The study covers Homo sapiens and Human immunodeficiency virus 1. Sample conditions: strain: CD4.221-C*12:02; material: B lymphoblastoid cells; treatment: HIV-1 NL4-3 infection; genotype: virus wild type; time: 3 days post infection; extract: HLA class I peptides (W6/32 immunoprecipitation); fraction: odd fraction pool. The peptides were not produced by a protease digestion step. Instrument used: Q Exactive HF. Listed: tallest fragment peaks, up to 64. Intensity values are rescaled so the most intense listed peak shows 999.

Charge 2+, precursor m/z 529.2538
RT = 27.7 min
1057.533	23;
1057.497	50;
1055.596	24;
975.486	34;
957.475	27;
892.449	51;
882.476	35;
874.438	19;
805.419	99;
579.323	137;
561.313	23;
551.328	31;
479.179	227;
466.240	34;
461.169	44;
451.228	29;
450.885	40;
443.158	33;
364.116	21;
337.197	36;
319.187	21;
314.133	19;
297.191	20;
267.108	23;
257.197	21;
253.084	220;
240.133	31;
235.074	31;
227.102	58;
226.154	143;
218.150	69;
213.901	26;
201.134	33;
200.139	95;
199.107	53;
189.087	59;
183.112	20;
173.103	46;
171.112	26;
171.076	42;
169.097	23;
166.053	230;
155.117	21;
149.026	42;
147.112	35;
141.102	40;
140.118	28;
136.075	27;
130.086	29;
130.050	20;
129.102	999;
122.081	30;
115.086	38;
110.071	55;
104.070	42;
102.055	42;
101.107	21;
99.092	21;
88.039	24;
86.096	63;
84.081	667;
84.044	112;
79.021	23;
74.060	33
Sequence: KAHELPESM(ox)
Match probability: 99%
Modifications: oxidation on M9; Molecular formula: C44H72N12O16S; Mass error: +1.9 ppm; Backbone bonds with an ion: 6 of 8; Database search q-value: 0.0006; Source protein: Mucosa-associated lymphoid tissue lymphoma translocation protein 1 (MALT1, Q9UDY8); Location: 582-590; Precursor neutral mass: 1056.493 Da
Fragment matches:
imm(E-H2O)	84.04
imm(K-NH3)	84.08
imm(L/I)	86.10
a1	101.11
imm(E)	102.06
imm(H)	110.07
y1	166.05
b2-NH3	183.11
y2-CH4SO	189.09
b2	200.14
y2-H2O	235.07
y2	253.08
int(PES)	314.13
b3-H2O	319.19
b3	337.20
y3-H2O	364.12
int(AHEL)	451.23
y4-H2O	461.17
b4	466.24
y4	479.18
a5	551.33
b5-H2O	561.31
b5	579.32
b7	805.42
b8-H2O	874.44
b8	892.45
precursor	1057.50